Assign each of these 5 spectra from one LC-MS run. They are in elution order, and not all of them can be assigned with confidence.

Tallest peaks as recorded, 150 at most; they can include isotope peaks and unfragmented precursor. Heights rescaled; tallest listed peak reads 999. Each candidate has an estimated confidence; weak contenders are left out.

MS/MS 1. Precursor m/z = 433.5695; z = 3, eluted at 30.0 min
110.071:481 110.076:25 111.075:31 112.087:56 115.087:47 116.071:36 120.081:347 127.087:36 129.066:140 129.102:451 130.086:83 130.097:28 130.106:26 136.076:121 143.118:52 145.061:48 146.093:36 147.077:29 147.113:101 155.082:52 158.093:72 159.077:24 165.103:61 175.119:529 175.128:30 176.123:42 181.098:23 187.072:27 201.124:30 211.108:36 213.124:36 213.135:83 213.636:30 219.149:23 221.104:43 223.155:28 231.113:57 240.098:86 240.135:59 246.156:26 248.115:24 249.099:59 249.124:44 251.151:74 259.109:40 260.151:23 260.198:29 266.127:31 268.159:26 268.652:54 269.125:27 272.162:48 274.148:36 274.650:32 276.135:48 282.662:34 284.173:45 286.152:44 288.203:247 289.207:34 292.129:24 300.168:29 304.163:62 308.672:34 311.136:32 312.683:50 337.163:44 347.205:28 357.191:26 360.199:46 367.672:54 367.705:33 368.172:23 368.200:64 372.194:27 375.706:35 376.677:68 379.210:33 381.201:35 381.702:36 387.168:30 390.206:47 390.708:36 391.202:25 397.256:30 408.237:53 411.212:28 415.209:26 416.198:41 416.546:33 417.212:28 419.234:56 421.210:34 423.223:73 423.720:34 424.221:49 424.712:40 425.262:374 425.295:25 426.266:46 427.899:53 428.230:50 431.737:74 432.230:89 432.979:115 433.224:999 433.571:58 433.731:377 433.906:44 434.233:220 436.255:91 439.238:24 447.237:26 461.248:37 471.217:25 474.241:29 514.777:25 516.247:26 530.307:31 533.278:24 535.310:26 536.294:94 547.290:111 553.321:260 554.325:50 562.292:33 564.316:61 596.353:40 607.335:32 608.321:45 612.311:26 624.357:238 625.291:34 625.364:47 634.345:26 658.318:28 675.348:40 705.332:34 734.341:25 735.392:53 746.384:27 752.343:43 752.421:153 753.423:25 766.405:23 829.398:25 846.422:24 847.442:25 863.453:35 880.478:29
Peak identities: imm. H at 110.071, imm. H iso1 at 111.075, imm. R-NH3 at 112.087, imm. F at 120.081, y1-NH3 at 158.093, y1 at 175.119, y1 iso1 at 176.123, y3²⁺ at 213.135, y3²⁺ iso1 at 213.636, HL-CO internal at 223.155, HL internal at 251.151, QH internal at 266.127, y4-NH3²⁺ at 268.652, b2 at 272.162, b4²⁺ at 274.148, FQ internal at 276.135, y2 at 288.203, y2 iso1 at 289.207, y5²⁺ at 312.683, AQH internal at 337.163, y6-NH3²⁺ at 368.200, QHL internal at 379.210, y3-NH3 at 408.237, b3 at 419.234, y3 at 425.262, y3 iso1 at 426.266, prec-NH3³⁺ at 427.899, prec-NH3³⁺ iso1 at 428.230, prec³⁺ at 433.571, prec³⁺ iso1 at 433.906, y4-H2O at 535.310, y4-NH3 at 536.294, b4 at 547.290, y4 at 553.321, y4 iso1 at 554.325, y5-NH3 at 607.335, y5 at 624.357, y5 iso1 at 625.364, b5-NH3 at 658.318, b5 at 675.348, y6-NH3 at 735.392, b6 at 746.384, y6 at 752.421, y6 iso1 at 753.423, y7-NH3 at 863.453, y7 at 880.478
Possible sequences:
1) KE[Methyl]FQQAQHLR 0.80
2) K[Methyl]EFQQAQHLR 0.05

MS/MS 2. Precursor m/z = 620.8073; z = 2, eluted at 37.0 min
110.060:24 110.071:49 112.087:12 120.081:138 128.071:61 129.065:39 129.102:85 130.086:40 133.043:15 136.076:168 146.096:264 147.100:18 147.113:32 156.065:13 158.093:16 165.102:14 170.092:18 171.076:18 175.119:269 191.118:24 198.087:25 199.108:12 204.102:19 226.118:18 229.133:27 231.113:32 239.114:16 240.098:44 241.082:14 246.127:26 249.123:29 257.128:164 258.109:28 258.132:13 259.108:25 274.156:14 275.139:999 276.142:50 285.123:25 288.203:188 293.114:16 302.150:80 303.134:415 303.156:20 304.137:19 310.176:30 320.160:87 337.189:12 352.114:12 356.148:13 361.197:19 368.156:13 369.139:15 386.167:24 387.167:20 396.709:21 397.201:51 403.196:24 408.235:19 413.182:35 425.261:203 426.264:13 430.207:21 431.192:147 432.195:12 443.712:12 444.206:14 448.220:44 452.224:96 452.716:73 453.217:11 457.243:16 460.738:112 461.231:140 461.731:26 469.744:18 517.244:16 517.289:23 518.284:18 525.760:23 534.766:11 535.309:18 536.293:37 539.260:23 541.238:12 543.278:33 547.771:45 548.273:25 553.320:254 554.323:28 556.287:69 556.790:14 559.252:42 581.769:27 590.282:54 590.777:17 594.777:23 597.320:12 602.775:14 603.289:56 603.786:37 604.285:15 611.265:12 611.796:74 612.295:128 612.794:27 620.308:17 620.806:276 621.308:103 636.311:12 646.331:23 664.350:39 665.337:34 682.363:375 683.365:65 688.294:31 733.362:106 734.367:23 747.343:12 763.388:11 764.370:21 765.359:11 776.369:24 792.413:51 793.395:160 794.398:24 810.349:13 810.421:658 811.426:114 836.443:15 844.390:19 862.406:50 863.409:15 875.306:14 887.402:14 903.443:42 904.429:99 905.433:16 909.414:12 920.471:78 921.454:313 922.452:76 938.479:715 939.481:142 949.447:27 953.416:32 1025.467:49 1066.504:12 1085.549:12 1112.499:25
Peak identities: imm. H at 110.071, imm. R-NH3 at 112.087, imm. F at 120.081, a1 at 128.071, b1 at 156.065, y1-NH3 at 158.093, y1 at 175.119, QE-H2O internal at 240.098, QE internal at 258.109, a2 at 275.139, a2 iso1 at 276.142, b2-H2O at 285.123, y2 at 288.203, b2 at 303.134, b2 iso1 at 304.137, QQE-H2O internal at 368.156, QQE internal at 386.167, y6-H2O²⁺ at 396.709, y6-NH3²⁺ at 397.201, a3 at 403.196, y3-NH3 at 408.235, b3-H2O at 413.182, y3 at 425.261, y3 iso1 at 426.264, b3 at 431.192, b3 iso1 at 432.195, y7-H2O²⁺ at 460.738, y7-NH3²⁺ at 461.231, y7-NH3²⁺ iso1 at 461.731, y7²⁺ at 469.744, y8-NH3²⁺ at 534.766, y4-H2O at 535.309, y4-NH3 at 536.293, b4-H2O at 541.238, y8²⁺ at 543.278, y4 at 553.320, y4 iso1 at 554.323, b4 at 559.252, prec-H2O²⁺ at 611.796, prec-NH3²⁺ at 612.295, prec-NH3²⁺ iso1 at 612.794, prec²⁺ at 620.806, prec²⁺ iso1 at 621.308, y5-H2O at 664.350, y5-NH3 at 665.337, y5 at 682.363, y5 iso1 at 683.365, b5 at 688.294, y6-H2O at 792.413, y6-NH3 at 793.395, y6-NH3 iso1 at 794.398, y6 at 810.421, y6 iso1 at 811.426, y7-H2O at 920.471, y7-NH3 at 921.454, y7-NH3 iso1 at 922.452, y7 at 938.479, y7 iso1 at 939.481, b7 at 953.416, b8 at 1066.504, y8 at 1085.549
Possible sequences:
1) [Delta:H(2)C(2)]-EFQQEQHLR 0.90
Bonds covered: 8 of 8; Order not fixed by the main ion series: none

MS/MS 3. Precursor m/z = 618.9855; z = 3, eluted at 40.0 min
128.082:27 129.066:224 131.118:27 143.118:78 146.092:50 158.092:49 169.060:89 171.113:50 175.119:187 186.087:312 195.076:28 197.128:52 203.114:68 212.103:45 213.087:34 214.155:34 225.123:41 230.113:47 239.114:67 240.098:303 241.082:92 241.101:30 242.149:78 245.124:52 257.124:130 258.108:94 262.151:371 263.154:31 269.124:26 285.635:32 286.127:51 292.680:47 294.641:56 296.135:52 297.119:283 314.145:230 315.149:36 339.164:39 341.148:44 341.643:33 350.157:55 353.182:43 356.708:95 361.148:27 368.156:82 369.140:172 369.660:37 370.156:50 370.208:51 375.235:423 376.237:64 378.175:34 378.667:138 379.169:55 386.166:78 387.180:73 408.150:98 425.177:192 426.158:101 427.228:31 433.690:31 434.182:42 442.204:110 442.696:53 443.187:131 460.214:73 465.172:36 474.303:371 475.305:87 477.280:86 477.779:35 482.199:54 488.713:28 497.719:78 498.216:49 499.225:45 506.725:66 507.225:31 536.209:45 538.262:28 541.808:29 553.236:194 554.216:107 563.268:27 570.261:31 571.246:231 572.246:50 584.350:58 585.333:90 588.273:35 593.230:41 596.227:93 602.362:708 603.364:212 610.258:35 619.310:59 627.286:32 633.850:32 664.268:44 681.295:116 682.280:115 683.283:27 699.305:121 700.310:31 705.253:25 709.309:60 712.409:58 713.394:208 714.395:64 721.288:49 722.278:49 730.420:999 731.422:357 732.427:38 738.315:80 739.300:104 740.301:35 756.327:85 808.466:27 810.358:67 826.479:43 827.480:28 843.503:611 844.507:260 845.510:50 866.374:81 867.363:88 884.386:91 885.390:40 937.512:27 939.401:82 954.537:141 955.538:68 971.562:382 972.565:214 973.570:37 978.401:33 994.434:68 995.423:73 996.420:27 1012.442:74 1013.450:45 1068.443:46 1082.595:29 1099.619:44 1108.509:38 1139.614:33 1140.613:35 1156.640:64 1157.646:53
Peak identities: y1-NH3 at 158.092, y1 at 175.119, GQ internal at 186.087, QL-CO internal at 214.155, QQ[Deamidated]-CO internal at 230.113, b2-H2O at 239.114, b2-NH3 at 240.098, b2-NH3 iso1 at 241.101, QL internal at 242.149, y2-NH3 at 245.124, b2 at 257.124, QQ[Deamidated] internal at 258.108, y2 at 262.151, y2 iso1 at 263.154, y5-H2O²⁺ at 292.680, GQQ internal at 314.145, GQQ internal iso1 at 315.149, y6-H2O²⁺ at 356.708, b3-H2O at 368.156, b3-NH3 at 369.140, QQL internal at 370.208, y3 at 375.235, y3 iso1 at 376.237, b3 at 386.166, b4-H2O at 425.177, b4-NH3 at 426.158, GQQL internal at 427.228, QQGQ internal at 442.204, b4 at 443.187, y4 at 474.303, y4 iso1 at 475.305, y8-H2O²⁺ at 477.280, y8-H2O²⁺ iso1 at 477.779, b5-H2O at 553.236, b5-NH3 at 554.216, b5 at 571.246, b5 iso1 at 572.246, y5-H2O at 584.350, y5-NH3 at 585.333, y5 at 602.362, y5 iso1 at 603.364, y11-H2O²⁺ at 633.850, b6-H2O at 681.295, b6-NH3 at 682.280, b6-NH3 iso1 at 683.283, b6 at 699.305, b6 iso1 at 700.310, y6-H2O at 712.409, y6-NH3 at 713.394, y6-NH3 iso1 at 714.395, y6 at 730.420, y6 iso1 at 731.422, y6 iso2 at 732.427, b7-H2O at 738.315, b7-NH3 at 739.300, b7-NH3 iso1 at 740.301, b7 at 756.327, y7-NH3 at 826.479, y7-NH3 iso1 at 827.480, y7 at 843.503, y7 iso1 at 844.507, y7 iso2 at 845.510, b8-H2O at 866.374, b8-NH3 at 867.363, b8 at 884.386, b8 iso1 at 885.390, y8-NH3 at 954.537, y8-NH3 iso1 at 955.538, y8 at 971.562, y8 iso1 at 972.565, y8 iso2 at 973.570, b9-H2O at 994.434, b9-NH3 at 995.423, b9-NH3 iso1 at 996.420, b9 at 1012.442, b9 iso1 at 1013.450, y9-NH3 at 1082.595, y9 at 1099.619, b10-NH3 at 1108.509, y10-NH3 at 1139.614, y10-NH3 iso1 at 1140.613, y10 at 1156.640, y10 iso1 at 1157.646
Possible sequences:
1) QQQ[Deamidated]GQQGQQLQQVISR 0.60
2) QQ[Deamidated]QGQQGQQLQQVISR 0.35

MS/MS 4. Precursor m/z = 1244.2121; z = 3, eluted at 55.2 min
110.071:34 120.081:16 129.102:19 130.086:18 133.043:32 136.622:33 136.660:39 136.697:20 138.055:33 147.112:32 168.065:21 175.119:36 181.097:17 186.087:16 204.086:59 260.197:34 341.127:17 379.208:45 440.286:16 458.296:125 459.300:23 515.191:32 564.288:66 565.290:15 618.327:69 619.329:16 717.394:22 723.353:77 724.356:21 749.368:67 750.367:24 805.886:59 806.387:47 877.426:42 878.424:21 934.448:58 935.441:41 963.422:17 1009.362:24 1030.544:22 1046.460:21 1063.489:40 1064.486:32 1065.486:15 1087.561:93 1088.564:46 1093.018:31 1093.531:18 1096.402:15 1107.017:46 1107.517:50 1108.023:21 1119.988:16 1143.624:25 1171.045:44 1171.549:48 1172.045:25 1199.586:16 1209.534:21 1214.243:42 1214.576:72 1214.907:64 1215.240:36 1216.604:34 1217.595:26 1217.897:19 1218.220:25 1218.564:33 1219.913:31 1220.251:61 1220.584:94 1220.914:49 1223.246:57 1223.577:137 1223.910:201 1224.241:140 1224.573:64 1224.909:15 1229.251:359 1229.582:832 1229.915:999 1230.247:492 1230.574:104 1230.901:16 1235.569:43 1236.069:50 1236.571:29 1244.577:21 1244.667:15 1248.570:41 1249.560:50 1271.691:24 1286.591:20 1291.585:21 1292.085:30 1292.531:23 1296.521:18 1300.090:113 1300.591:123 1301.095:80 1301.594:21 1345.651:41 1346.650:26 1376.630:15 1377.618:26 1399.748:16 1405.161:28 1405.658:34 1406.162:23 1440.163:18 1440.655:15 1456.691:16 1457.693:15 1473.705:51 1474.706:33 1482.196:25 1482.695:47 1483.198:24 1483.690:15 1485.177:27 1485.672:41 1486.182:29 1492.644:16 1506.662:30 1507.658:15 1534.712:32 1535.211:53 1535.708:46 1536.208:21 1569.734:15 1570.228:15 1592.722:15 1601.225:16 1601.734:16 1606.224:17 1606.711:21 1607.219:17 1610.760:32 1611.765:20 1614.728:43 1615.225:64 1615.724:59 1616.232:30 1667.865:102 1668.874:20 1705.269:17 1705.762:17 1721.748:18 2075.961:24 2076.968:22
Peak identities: imm. F at 120.081, imm. C(cam) at 133.043, y1 at 175.119, y3 at 379.208, y5 at 564.288, y5 iso1 at 565.290, y7 at 749.368, y7 iso1 at 750.367, y8 at 877.426, y8 iso1 at 878.424, y9 at 934.448, b9 at 963.422, y20²⁺ at 1046.460, y10 at 1063.489, y10 iso1 at 1064.486, y10 iso2 at 1065.486, y21²⁺ at 1119.988, y23-NH3²⁺ at 1209.534, y12 at 1249.560, b12 at 1296.521, y13 at 1377.618, b14 at 1492.644, y14 at 1506.662, y14 iso1 at 1507.658, y16 at 1721.748
Possible sequences:
1) VTPGC[Carbamidomethyl]AETFMDSPVFGQGQSQEQGQ[Deamidated]EGQGQGQGFR 0.90
2) VTPGC[Carbamidomethyl]AETFMDSPVFGQGQSQEQ[Deamidated]GQEGQGQGQGFR 0.05
Bonds covered: 15 of 34; Order not fixed by the main ion series: V1-F9, M10-S12, P13-V14, G16-Q19, S20-Q21, G24-Q25, G29-Q30, G31-Q32, G33-F34

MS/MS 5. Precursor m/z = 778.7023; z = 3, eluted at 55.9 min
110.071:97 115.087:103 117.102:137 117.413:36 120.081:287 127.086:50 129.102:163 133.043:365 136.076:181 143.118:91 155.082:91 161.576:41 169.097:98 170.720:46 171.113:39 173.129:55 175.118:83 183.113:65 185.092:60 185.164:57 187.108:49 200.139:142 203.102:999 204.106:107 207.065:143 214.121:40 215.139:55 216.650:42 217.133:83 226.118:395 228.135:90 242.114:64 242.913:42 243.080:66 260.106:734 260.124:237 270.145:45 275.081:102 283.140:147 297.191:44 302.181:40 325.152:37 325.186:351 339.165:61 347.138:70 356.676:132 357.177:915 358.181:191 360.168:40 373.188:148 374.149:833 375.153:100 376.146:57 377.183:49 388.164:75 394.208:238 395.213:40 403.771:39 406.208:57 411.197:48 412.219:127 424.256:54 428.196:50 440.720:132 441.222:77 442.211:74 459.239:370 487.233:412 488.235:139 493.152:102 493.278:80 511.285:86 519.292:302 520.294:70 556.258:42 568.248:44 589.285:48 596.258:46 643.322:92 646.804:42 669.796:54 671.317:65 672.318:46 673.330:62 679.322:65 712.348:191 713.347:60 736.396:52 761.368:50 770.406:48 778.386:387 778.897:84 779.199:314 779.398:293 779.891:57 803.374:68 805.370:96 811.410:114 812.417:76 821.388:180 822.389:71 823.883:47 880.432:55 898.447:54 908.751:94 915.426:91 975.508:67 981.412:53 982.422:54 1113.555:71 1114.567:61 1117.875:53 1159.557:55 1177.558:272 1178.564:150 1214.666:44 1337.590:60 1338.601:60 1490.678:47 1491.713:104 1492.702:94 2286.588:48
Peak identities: imm. F at 120.081, PG-CO internal at 127.086, imm. C(cam) at 133.043, PG internal at 155.082, VS-H2O internal at 169.097, y2-H2O at 185.092, VS internal at 187.108, NI-CO internal at 200.139, y2 at 203.102, y2 iso1 at 204.106, PQ internal at 226.118, NI internal at 228.135, y3-H2O at 242.114, b2 at 260.106, y3 at 260.124, C[Carbamidomethyl]N internal at 275.081, NIP internal at 325.186, y4-H2O at 339.165, SVC[Carbamidomethyl] internal at 347.138, y4 at 357.177, y4 iso1 at 358.181, PFQ internal at 373.188, b3 at 374.149, b3 iso1 at 375.153, C[Carbamidomethyl]NI internal at 388.164, PQVS internal at 412.219, a4 at 459.239, b4 at 487.233, b4 iso1 at 488.235, PQVSV internal at 511.285, y10²⁺ at 589.285, PQVSVC[Carbamidomethyl] internal at 671.317, PQVSVC[Carbamidomethyl] internal iso1 at 672.318, b6 at 712.348, b6 iso1 at 713.347, y14-NH3²⁺ at 803.374, y7 at 805.370, b7 at 811.410, b7 iso1 at 812.417, PFQK[Lactyl]TM[Oxidation] internal at 821.388, PFQK[Lactyl]TM[Oxidation] internal iso1 at 822.389, b8-H2O at 880.432, b8 at 898.447, y8-H2O at 915.426, y10-CH4SO at 1113.555, y10-CH4SO iso1 at 1114.567, y10 at 1177.558, y10 iso1 at 1178.564, y11 at 1337.590, y11 iso1 at 1338.601
Possible sequences:
1) VC[Carbamidomethyl]NIPQVSVC[Carbamidomethyl]PFQK[Lactyl]TM[Oxidation]PGPS 0.35

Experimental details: Conditions of this sample: organism: Brassica napus; material: rapeseed protein isolate; extract: alkaline extraction, acid precipitation, soluble at pH 7.2, ultrafiltration 3 kDa. Enzyme: trypsin. MS instrument: Orbitrap Exploris 480 | fragmentation: HCD.